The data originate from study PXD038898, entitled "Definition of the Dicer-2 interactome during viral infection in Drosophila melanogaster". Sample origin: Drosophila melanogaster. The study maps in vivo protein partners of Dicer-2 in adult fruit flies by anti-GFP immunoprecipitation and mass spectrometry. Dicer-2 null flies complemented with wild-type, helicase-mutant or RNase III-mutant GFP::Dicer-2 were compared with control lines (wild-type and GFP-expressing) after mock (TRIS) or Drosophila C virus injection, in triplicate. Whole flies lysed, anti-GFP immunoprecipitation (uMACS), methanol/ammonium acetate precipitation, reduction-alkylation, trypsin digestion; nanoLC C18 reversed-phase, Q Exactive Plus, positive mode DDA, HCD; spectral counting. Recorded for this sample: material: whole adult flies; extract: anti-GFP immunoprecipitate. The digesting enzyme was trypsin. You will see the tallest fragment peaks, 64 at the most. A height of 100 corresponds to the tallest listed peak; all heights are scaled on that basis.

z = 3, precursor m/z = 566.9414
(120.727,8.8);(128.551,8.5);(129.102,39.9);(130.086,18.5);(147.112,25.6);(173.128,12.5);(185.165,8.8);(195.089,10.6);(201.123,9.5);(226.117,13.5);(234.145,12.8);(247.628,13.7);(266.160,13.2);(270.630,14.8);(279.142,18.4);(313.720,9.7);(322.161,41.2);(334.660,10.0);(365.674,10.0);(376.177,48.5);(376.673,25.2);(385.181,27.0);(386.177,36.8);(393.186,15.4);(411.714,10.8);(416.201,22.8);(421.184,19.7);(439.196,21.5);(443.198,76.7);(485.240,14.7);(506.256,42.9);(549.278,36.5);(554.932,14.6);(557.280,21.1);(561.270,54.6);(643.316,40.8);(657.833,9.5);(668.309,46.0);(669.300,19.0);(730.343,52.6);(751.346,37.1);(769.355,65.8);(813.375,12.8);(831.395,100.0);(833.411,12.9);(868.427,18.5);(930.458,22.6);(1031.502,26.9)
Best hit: RNDGPQTVTSHGQSSK
Reliability: secure, 99%
Molecular formula: C67H111N25O27; Bond coverage: 11 of 15; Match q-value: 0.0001; Residues the ladder does not order: R1-D3, G12-S14
Annotated peaks: 831.395 y8, 443.198 b4, 769.355 b7, 561.270 precursor-NH3 3+, 730.343 y7, 376.177 b7-H2O 2+, 668.309 b6, 506.256 y5, 322.161 y6 2+, 643.316 y6, 129.102 y1-H2O, 751.346 b7-H2O, 386.177 b3, 385.181 b7 2+, 1031.502 y10, 147.112 y1, 376.673 b7-NH3 2+, 416.201 y8 2+, 930.458 y9, 868.427 b8, 130.086 y1-NH3, 270.630 b5 2+, 485.240 b9 2+, 226.117 internal PQ, 813.375 y8-H2O, 234.145 y2, 173.128 internal TV-CO, 195.089 internal HG, 365.674 y7 2+, 334.660 b6 2+, 201.123 internal TV